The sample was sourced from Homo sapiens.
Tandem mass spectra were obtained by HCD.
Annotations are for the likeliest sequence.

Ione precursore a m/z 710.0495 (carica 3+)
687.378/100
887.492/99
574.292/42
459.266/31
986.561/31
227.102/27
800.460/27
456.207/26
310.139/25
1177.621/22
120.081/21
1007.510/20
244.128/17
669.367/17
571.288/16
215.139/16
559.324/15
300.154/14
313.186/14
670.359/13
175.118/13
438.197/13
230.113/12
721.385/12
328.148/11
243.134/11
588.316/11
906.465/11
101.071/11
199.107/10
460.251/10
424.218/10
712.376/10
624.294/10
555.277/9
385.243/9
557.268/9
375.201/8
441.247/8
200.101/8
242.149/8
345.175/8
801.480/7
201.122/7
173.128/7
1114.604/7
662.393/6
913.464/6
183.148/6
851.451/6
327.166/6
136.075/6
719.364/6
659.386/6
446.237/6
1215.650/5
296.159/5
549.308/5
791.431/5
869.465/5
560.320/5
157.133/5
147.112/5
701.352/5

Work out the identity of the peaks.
{"175.118": "y1+ +R", "459.266": "y4+ +NGL", "574.292": "y5+ +D", "800.460": "y7+ +LL", "887.492": "y8+ +S", "986.561": "y9+ +V", "721.385": "y13++", "200.101": "b2+ +QA", "313.186": "b3+ +L", "441.247": "b4+ +Q", "588.316": "b5+ +F", "687.378": "b6+ +V", "913.464": "b8+ +PE", "557.268": "y5-NH3+", "712.376": "y13-H2O++", "296.159": "b3-NH3+", "424.218": "b4-NH3+", "571.288": "b5-NH3+", "669.367": "b6-H2O+", "670.359": "b6-NH3+", "101.071": "a1+", "560.320": "a5+", "659.386": "a6+", "173.128": "int SL-CO", "199.107": "int PE-CO", "201.122": "int SL", "227.102": "int PE", "230.113": "int TQ", "242.149": "int LQ", "310.139": "int PET-H2O", "328.148": "int PET", "375.201": "int QFV", "456.207": "int PETQ", "460.251": "int ALQF", "555.277": "int PETQV", "120.081": "immonium F"}

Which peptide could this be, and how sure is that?
  QALQFVPETQVSLLDNGLR (firm, 99%)

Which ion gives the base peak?
mz=687.378; ion=b6+; description=the first 6 residues (QALQFV), charge 1+

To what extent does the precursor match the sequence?
Using the theoretical m/z of 710.0514, one obtains an error of -2.7 ppm.

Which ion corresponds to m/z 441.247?
m/z 441.247 corresponds to b4+, i.e. the first 4 residues (QALQ), charge 1+.